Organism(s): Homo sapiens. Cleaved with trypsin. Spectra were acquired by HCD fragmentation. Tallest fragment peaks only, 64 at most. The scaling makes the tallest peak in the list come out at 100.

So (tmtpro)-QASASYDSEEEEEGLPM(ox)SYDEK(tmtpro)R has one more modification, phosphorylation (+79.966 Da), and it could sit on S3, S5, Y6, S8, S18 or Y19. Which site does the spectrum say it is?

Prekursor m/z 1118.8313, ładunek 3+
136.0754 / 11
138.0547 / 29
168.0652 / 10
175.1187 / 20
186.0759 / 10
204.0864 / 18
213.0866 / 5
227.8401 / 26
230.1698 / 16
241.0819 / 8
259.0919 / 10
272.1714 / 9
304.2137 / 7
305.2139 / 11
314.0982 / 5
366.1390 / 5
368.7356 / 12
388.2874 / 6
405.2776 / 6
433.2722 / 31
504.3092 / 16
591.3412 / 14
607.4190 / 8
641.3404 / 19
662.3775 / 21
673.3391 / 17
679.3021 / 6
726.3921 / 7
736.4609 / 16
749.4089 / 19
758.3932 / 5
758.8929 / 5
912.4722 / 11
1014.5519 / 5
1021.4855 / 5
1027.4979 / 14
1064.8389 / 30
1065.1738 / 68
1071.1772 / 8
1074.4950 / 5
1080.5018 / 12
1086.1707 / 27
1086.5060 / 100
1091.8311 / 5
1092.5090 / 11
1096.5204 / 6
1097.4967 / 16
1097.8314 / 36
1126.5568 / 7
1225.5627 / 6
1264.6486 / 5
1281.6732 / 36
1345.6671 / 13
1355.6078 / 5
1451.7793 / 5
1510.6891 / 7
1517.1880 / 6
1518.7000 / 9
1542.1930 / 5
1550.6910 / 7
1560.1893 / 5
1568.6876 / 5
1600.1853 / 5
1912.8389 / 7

Evidence: b6 at 912.4722 and b7 at 1027.4979. Fits S8. Does not fit Y6. S8 accounts for b5 at 749.4089, b6 at 912.4722 and b7 at 1027.4979, which S5 cannot do. Judged by b3 at 591.3412, b4 at 662.3775 and b5 at 749.4089, the fit is to S8 and not to S3. site: S8 | peptide: (tmtpro)-QASASYDS(ph)EEEEEGLPM(ox)SYDEK(tmtpro)R.

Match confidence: 0.99
Peak identities: 136.0754 is immonium Y; 175.1187 is y1; 304.2137 is y2++; 305.2139 is intact tag; 368.7356 is y3++; 405.2776 is a1; 433.2722 is b1; 504.3092 is b2; 591.3412 is b3; 607.4190 is y2; 641.3404 is y8-CH4SO++; 662.3775 is b4; 673.3391 is y8++; 726.3921 is y10-CH4SO++; 736.4609 is y3; 749.4089 is b5; 758.3932 is y10++; 758.8929 is y10++ isotope; 912.4722 is b6; 1014.5519 is y5; 1027.4979 is b7; 1086.1707 is precursor-H3PO4+++; 1086.5060 is precursor-H3PO4+++ isotope; 1096.5204 is b8-H3PO4; 1097.4967 is precursor-CH4SO+++; 1097.8314 is precursor-CH4SO+++ isotope; 1225.5627 is b9-H3PO4; 1281.6732 is y8-CH4SO; 1345.6671 is y8; 1451.7793 is y10-CH4SO